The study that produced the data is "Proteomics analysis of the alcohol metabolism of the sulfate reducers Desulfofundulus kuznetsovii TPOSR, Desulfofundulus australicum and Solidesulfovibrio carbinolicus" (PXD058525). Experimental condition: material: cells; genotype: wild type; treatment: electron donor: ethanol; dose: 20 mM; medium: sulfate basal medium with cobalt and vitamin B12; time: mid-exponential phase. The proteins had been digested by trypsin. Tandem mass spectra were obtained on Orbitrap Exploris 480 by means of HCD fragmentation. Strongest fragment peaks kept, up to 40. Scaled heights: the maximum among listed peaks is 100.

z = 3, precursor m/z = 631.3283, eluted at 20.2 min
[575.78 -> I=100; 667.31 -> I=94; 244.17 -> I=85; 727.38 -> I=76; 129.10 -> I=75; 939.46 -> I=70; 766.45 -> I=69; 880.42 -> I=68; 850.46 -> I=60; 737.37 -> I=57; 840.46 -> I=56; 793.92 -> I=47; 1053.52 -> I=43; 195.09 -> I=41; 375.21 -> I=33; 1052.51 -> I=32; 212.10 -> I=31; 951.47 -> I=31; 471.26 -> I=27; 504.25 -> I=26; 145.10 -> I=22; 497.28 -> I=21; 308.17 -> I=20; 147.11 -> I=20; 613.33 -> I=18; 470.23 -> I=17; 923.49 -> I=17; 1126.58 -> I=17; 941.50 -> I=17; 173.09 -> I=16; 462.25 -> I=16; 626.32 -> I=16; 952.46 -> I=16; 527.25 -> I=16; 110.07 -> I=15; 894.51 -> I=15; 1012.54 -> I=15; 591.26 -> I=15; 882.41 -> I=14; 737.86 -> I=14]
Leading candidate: KAPTQGSGITANVYEMPK
ID confidence: very high, 99%
Other contenders: -
Mods: none; Error: +6.4 ppm; Intensity explained: 52%; Bonds covered: 10 of 17; Measured neutral mass: 1890.963 Da
Annotation: [(129.10, "y1-H2O"), (145.10, "int TA-CO"), (147.11, "y1"), (173.09, "int TA"), (244.17, "y2"), (375.21, "y3"), (462.25, "b10-H2O++"), (471.26, "b10++"), (504.25, "y4"), (613.33, "b13++"), (667.31, "y5"), (727.38, "b8"), (840.46, "b9"), (880.42, "y7"), (923.49, "b10-H2O"), (941.50, "b10"), (951.47, "y8"), (1012.54, "b11"), (1052.51, "y9"), (1126.58, "b12")]